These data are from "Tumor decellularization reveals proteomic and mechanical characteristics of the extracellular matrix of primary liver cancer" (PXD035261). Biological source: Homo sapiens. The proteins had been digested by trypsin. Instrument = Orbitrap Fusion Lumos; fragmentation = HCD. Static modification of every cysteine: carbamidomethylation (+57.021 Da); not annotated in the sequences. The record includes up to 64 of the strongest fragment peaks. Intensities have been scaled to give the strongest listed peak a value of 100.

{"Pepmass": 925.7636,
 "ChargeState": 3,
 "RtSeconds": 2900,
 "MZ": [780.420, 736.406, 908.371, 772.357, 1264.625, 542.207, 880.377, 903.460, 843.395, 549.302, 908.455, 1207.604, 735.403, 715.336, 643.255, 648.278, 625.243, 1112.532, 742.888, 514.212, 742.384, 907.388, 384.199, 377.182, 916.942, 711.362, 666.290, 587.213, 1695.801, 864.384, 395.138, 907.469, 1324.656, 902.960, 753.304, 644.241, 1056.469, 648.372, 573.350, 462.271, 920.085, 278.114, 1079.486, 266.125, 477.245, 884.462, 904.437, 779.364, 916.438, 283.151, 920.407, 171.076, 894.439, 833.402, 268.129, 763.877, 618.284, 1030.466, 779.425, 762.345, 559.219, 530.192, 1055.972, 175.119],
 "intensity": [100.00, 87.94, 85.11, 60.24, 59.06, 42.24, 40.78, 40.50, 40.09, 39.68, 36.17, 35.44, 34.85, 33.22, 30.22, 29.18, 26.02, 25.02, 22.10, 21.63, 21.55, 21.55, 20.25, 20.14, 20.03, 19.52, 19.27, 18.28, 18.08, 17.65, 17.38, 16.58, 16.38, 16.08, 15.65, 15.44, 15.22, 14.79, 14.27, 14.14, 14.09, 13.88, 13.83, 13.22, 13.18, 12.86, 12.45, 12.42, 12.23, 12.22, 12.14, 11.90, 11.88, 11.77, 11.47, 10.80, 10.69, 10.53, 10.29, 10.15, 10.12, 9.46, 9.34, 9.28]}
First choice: unknown
Precursor neutral mass: 2774.269 Da